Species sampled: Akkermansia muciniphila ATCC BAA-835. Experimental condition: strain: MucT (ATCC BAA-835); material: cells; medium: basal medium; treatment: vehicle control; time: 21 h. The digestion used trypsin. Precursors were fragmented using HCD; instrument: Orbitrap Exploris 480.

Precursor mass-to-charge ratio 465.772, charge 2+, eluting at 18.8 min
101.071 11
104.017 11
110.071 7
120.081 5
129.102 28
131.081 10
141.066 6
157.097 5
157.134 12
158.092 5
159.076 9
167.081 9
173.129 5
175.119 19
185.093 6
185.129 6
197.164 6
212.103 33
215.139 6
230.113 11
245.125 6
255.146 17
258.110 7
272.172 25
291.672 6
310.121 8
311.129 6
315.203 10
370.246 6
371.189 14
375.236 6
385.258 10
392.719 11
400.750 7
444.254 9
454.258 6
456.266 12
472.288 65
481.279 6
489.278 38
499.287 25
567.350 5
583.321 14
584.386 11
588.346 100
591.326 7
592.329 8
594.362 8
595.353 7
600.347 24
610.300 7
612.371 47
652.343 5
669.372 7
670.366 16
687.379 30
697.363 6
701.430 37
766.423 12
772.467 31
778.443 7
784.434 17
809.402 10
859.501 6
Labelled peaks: [(588.346, "y5"), (489.278, "y4"), (701.430, "y6"), (212.103, "b3-H2O"), (772.467, "y7"), (175.119, "y1"), (230.113, "b3"), (131.081, "a2"), (159.076, "b2"), (859.501, "y8"), (141.066, "b2-H2O"), (245.125, "y2-NH3"), (375.236, "y3"), (158.092, "y1-NH3")]
Candidate: ASAIVNLSR - 0.99
Modified residues: none; Formula: C39H71N13O13; Share of listed intensity explained: 34%; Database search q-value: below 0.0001; Species: Akkermansia muciniphila; Measured neutral mass: 929.529 Da
Another precursor seems to contribute: KLQELPSQSLPR (3+, m/z 465.94): y2 272.172, b3 370.246, y3 385.258, y4 472.288, b4 499.287, y5 600.347, b5 612.371, y6 687.379, y7 784.434